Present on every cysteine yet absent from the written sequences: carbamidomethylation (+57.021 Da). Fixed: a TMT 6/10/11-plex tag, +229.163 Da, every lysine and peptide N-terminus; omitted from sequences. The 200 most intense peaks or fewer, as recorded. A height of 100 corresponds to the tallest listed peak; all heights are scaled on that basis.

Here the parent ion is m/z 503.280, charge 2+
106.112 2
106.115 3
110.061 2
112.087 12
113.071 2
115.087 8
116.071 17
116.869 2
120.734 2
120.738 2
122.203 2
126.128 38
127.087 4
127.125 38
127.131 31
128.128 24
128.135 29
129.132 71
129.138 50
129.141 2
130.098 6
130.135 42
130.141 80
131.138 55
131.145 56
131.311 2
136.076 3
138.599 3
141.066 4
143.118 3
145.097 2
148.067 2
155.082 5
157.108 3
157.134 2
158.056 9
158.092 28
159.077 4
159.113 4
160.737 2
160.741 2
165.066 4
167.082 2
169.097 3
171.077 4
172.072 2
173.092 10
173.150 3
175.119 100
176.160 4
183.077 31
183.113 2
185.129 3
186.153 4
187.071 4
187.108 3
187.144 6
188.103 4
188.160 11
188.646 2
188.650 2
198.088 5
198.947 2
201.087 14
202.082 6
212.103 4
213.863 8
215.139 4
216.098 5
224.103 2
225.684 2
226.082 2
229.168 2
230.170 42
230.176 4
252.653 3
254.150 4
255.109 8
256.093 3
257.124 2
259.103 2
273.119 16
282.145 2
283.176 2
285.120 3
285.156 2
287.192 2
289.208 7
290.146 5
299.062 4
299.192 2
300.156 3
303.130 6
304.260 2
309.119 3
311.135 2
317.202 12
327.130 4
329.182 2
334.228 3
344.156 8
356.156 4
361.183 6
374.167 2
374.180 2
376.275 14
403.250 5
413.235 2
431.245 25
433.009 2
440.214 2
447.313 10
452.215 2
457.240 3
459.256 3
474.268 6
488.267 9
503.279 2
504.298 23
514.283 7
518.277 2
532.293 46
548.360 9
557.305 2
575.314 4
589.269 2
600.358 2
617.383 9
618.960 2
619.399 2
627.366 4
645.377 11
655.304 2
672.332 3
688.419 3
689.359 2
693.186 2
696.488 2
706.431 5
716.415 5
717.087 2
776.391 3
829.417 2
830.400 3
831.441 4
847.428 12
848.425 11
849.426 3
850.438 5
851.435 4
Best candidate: SNTLADR [near certain]
Modifications: only the fixed ones; Monoisotopic mass: 1004.5454 Da; Cleavages seen: 6 of 6; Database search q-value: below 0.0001; From protein: Cytokine-like nuclear factor N-PAC (Ndf, Q8T079); Position in protein: 303-309
Interpreted peaks: 112.09 is imm(R-NH3); 126.13 is reporter; 127.13 is reporter; 127.13 is reporter; 128.13 is reporter; 128.14 is reporter; 129.13 is reporter; 129.14 is reporter; 129.14 is reporter; 130.14 is reporter; 130.14 is reporter; 131.14 is reporter; 131.15 is reporter; 157.11 is y1-H2O; 157.13 is internal LA-CO; 158.09 is y1-NH3; 159.08 is internal AD-CO; 175.12 is y1; 185.13 is internal LA; 187.07 is internal AD; 187.14 is internal TL-CO; 188.10 is internal NT-CO; 198.09 is internal NT-H2O; 215.14 is internal TL; 216.10 is internal NT; 230.17 is cleaved tag; 273.12 is y2-NH3; 289.21 is a1; 290.15 is y2; 300.16 is internal LAD; 317.20 is b1; 329.18 is internal NTL; 344.16 is y3-NH3; 361.18 is y3; 403.25 is a2; 413.24 is b2-H2O; 431.25 is b2; 457.24 is y4-NH3; 474.27 is y4; 503.28 is precursor++; 514.28 is b3-H2O; 532.29 is b3; 557.31 is y5-H2O; 575.31 is y5; 617.38 is a4; 627.37 is b4-H2O; 645.38 is b4; 672.33 is y6-NH3; 688.42 is a5; 689.36 is y6; 716.42 is b5; 831.44 is b6

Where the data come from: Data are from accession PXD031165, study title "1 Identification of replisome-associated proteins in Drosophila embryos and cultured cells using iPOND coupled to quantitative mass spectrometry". Species of origin: Drosophila melanogaster. Sample conditions: material: whole embryos; time: 3-5 h after egg laying (post-MZT); extract: iPOND streptavidin pull-down of EdU-labelled nascent chromatin; multiplexed conditions: EdU pulse and thymidine chase replicates. The digestion used trypsin. Which fragmentation method? HCD.